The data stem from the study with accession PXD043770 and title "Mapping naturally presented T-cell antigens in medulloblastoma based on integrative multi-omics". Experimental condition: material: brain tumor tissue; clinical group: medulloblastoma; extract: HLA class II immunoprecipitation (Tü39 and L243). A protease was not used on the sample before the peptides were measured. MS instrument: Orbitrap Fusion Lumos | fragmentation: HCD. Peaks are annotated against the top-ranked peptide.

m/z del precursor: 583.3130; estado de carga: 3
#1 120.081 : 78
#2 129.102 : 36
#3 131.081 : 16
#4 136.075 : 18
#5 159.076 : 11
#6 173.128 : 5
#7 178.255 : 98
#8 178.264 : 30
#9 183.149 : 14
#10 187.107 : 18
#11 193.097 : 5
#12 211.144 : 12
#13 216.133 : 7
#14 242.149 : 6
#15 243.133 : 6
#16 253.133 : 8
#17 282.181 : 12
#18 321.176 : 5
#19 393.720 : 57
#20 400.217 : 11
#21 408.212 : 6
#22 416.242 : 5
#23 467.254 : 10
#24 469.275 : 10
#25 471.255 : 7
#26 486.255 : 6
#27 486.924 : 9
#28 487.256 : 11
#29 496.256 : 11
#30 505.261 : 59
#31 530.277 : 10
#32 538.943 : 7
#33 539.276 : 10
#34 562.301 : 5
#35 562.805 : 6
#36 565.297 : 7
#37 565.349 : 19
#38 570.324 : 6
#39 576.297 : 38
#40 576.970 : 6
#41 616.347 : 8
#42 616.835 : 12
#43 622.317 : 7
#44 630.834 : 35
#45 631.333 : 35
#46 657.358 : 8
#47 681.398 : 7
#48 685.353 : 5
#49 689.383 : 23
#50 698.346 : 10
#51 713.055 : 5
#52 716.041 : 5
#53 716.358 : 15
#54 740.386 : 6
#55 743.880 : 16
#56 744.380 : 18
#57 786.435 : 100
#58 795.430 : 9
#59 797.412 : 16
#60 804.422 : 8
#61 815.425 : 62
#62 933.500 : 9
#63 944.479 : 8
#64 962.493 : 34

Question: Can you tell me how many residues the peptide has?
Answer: Residue count: 18.

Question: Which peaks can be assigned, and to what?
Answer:
* 321.18 = y3
* 408.21 = y4
* 505.26 = y5
* 253.13 = y5++
* 576.30 = y6
* 689.38 = y7
* 786.44 = y8
* 393.72 = y8++
* 933.50 = y9
* 467.25 = y9++
* 795.43 = y16++
* 159.08 = b2
* 716.36 = b8
* 815.43 = b9
* 962.49 = b10
* 530.28 = b11++
* 216.13 = y2-H2O
* 698.35 = b8-H2O
* 797.41 = b9-H2O
* 944.48 = b10-H2O
* 131.08 = a2
* 183.15 = PL-CO internal
* 187.11 = SV internal
* 211.14 = PL internal
* 282.18 = PLA internal
* 400.22 = PSSK internal
* 120.08 = Imm-F

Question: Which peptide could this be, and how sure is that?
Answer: SASTKGPSVFPLAPSSKS
Estimated confidence: 99%
Other candidates: none found